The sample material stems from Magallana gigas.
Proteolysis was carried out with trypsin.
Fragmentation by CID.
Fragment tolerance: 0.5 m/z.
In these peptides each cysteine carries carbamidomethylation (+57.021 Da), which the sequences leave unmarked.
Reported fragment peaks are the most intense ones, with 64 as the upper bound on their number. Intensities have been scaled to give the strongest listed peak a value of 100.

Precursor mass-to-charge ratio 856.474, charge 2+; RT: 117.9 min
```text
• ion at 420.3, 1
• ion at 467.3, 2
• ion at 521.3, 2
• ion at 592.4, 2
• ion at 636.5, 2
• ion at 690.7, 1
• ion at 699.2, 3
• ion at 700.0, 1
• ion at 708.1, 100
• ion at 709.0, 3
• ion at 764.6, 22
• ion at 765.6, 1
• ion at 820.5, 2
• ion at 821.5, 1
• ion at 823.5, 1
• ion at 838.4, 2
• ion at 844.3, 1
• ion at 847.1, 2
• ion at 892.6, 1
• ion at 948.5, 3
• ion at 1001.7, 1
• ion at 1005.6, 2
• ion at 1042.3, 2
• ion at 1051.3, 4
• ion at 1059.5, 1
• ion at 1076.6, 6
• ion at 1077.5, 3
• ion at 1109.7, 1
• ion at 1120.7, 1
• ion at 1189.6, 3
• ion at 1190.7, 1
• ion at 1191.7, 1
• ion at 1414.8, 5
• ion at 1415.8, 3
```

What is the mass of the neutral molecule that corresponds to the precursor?
Mass (neutral) 1710.933 Da, computed as (m/z − 1.00728) × 2.

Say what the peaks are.
| m/z | ion |
|---|---|
| 420.3 | y3 |
| 521.3 | y4 |
| 592.4 | y5 |
| 820.5 | y7 |
| 948.5 | y8 |
| 1076.6 | y9 |
| 1189.6 | y10 |
| 1414.8 | y12 |
| 708.1 | y12²⁺ |
| 636.5 | b6 |
| 892.6 | b8 |
| 1005.6 | b9 |
| 1120.7 | b10 |
| 1191.7 | b11 |
| 764.6 | y13²⁺ or b7 |
| 821.5 | y7 13C |
| 1077.5 | y9 13C |
| 1190.7 | y10 13C |
| 1415.8 | y12 13C |

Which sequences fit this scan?
LALPQIQQIDATLCK (confidence 99%)

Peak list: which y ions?
y3, y4, y5, y7, y8, y9, y10 and y12.